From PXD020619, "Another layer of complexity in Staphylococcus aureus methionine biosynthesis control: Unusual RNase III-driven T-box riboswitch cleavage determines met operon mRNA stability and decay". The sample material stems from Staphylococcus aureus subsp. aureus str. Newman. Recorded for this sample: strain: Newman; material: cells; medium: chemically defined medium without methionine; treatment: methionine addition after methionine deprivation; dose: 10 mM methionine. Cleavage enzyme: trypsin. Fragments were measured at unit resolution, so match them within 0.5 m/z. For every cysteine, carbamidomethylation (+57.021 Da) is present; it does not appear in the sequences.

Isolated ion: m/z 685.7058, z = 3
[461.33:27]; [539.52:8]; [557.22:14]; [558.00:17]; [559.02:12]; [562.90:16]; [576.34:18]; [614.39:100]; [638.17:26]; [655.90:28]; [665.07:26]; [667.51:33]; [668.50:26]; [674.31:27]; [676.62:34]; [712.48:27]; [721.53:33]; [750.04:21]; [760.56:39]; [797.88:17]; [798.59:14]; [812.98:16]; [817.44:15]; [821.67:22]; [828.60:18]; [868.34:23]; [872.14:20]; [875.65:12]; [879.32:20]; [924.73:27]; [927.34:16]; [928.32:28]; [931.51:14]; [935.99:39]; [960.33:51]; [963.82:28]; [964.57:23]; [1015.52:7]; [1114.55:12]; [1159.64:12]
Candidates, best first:
1) K[Label:13C(6)15N(2)]LASSGNYDAVITLGCVIR[Label:13C(6)15N(4)] (secure, 99%)
PTMs: a heavy SILAC label on K1 and a heavy SILAC label on R19 | Molecular formula: C76[13C]12H149N19[15N]6O28S | Precursor error: +0.3 ppm | Share of listed intensity explained: 46% | Cleavages seen: 10 of 18 | Protein match: 6,7-dimethyl-8-ribityllumazine synthase (ribH, A6QHU9) | Observed mass: 2054.096 Da | Order not shown by the fragments: L2-A3, S4-A10, C16-V17
Fragment assignments:
y4-H2O: 539.52
y4: 557.22
b11(2+): 558.00
y5 or b12(2+): 614.39
b13-H2O(2+): 655.90
b13(2+): 665.07
b14-H2O(2+): 712.48
b14(2+): 721.53
b15(2+): 750.04
y7: 828.60
y16(2+): 868.34
b17(2+): 879.32
b18(2+): 935.99
y18(2+): 960.33
b10: 1015.52
b11: 1114.55